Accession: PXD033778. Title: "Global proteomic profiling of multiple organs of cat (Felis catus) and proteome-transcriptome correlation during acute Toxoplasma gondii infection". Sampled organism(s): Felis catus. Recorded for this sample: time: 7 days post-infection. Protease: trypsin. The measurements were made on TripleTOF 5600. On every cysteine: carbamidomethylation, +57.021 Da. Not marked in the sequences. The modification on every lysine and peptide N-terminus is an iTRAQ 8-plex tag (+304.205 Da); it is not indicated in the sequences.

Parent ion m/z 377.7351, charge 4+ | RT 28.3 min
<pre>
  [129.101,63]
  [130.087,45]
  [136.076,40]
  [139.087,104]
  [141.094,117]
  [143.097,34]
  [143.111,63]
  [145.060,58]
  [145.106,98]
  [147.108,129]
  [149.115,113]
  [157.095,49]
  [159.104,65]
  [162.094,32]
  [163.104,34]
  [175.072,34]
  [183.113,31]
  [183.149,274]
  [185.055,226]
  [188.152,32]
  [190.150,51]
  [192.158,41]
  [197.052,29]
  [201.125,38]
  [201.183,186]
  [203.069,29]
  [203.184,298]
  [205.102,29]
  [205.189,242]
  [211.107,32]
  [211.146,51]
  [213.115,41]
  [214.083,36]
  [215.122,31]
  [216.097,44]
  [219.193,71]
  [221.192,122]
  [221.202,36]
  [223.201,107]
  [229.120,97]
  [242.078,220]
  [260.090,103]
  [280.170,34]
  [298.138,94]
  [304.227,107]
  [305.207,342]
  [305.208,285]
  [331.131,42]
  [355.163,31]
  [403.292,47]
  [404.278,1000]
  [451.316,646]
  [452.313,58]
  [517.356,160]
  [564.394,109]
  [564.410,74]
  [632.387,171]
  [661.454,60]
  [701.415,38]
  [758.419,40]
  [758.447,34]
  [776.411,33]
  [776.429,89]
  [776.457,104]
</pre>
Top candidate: VLDSGAPIK
Probability: 0.99
Molecular formula: C54[13C]14H118N16[15N]2O19 | Calculated monoisotopic mass: 1506.9231 Da | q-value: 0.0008 | Precursor neutral mass: 1506.911 Da | Residues the ladder does not order: S4-G5
Marked peaks: 216.10 [int. SGA], 404.28 [b1], 451.32 [y1], 517.36 [b2], 564.41 [y2], 632.39 [b3], 661.45 [y3], 701.42 [b4-H2O], 758.45 [b5-H2O], 776.46 [b5]